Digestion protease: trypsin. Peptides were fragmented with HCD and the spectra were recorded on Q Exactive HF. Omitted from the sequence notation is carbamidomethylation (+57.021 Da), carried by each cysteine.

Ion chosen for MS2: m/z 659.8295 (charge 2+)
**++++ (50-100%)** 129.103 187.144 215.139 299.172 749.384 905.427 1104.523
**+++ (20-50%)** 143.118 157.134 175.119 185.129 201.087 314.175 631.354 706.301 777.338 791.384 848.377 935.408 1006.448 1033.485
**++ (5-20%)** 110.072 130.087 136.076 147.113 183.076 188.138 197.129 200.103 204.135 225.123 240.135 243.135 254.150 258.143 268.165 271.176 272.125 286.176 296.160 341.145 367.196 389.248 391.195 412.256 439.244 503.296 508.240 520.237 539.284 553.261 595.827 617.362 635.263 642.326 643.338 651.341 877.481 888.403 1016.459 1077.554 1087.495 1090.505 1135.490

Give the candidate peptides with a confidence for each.
TIAQNCGANTIR [confident]

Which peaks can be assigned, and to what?
mz,ion
175.12,y1
187.14,a2
197.13,b2-H2O
215.14,b2
268.17,b3-H2O
271.18,y2-NH3
286.18,b3
389.25,y3
503.30,y4
508.24,y9-H2O^2
631.35,y6
791.38,y7
888.40,y8-NH3
905.43,y8
1016.46,y9-NH3
1033.49,y9
1087.50,y10-NH3
1104.52,y10
Probable co-eluting peptide: LAEASAAADESER [z=2] - b2 185.13, y3 391.20, y4 520.24, y5 635.26, y6 706.30, y7 777.34, y8 848.38, y9 935.41, y10 1006.45, y11 1135.49